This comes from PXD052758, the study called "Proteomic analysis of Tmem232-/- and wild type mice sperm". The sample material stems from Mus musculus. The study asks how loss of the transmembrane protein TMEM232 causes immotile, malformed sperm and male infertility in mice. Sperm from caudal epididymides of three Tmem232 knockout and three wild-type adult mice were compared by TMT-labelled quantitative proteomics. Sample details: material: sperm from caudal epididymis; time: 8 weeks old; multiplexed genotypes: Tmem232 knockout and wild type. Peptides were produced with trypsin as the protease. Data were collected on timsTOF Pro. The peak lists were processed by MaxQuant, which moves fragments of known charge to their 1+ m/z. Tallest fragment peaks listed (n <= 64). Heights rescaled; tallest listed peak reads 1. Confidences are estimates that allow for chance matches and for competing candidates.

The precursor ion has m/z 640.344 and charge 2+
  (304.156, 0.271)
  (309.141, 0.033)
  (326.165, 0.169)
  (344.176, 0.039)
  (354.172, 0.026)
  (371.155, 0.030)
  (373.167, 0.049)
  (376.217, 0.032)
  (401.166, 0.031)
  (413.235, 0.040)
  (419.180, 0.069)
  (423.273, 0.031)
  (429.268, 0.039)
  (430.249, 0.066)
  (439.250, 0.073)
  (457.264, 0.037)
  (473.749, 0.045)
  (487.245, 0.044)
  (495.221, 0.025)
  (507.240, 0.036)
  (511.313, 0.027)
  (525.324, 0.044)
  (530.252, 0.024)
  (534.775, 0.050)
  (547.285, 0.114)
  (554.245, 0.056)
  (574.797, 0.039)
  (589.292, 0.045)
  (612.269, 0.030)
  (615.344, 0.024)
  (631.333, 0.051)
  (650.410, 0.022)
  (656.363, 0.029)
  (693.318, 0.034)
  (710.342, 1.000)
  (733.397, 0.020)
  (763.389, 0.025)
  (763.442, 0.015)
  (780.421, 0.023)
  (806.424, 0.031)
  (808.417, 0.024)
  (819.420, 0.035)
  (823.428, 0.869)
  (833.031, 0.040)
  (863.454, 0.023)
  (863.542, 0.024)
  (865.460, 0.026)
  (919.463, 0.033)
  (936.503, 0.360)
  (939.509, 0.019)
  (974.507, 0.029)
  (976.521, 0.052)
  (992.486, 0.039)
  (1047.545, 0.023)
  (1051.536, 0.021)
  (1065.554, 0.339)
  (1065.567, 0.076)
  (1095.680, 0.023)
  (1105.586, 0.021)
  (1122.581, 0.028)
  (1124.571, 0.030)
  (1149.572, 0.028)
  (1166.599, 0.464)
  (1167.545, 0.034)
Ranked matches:
1. ITELLYKDER (99%)
Modifications: none; Monoisotopic mass: 1278.6820 Da; Explained intensity: 75%; Bonds covered: 9 of 9; Taxon: Mus musculus; Neutral mass: 1278.673 Da; Order not shown by the fragments: none
Annotated peaks: 304.156 -> y2, 419.180 -> y3, 547.285 -> y4, 710.342 -> y5, 823.428 -> y6, 936.503 -> y7, 1065.554 -> y8, 1166.599 -> y9, 344.176 -> b3, 457.264 -> b4, 733.397 -> b6, 976.521 -> b8, 1105.586 -> b9, 530.252 -> y4-NH3, 693.318 -> y5-NH3, 1047.545 -> y8-H2O, 1149.572 -> y9-NH3, 574.797 -> y9-H2O^2, 326.165 -> b3-H2O, 439.250 -> b4-H2O, 429.268 -> a4, 631.333 -> p-H2O^2, 373.167 -> int(KDE)